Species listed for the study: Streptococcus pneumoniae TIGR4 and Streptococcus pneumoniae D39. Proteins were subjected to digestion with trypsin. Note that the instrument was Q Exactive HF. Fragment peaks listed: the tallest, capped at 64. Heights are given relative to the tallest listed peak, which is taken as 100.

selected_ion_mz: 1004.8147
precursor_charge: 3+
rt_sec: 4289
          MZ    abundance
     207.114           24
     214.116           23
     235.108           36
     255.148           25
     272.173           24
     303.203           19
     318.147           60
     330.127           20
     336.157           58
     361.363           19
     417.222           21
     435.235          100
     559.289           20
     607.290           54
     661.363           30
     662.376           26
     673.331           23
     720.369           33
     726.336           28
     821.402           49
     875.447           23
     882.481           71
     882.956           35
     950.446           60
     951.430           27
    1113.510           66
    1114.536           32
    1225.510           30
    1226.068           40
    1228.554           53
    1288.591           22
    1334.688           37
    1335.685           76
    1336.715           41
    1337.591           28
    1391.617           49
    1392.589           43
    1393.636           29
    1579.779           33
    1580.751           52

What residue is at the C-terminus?
R, arginine.

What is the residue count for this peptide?
It contains 25 residues.

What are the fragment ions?
ion	m/z
y_2	272.17
y_3	435.24
y_5	607.29
y_6	720.37
y_7	821.40
y_8	950.45
y_9	1113.51
y_10	1228.55
y_11	1391.62
b_2	235.11
b_3	336.16
b_12²⁺	673.33
y_2-NH3	255.15
b_3-H2O	318.15
a_2	207.11

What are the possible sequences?
YATVKPIRDEDGYIYDYETIGDYPR (confidence 0.99)

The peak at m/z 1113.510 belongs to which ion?
The peak at m/z 1113.510 is the ion y_9, which here means the last 9 residues (YETIGDYPR), charge 1+.

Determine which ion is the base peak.
Identity of m/z 435.235: y_3 - the last 3 residues (YPR), charge 1+.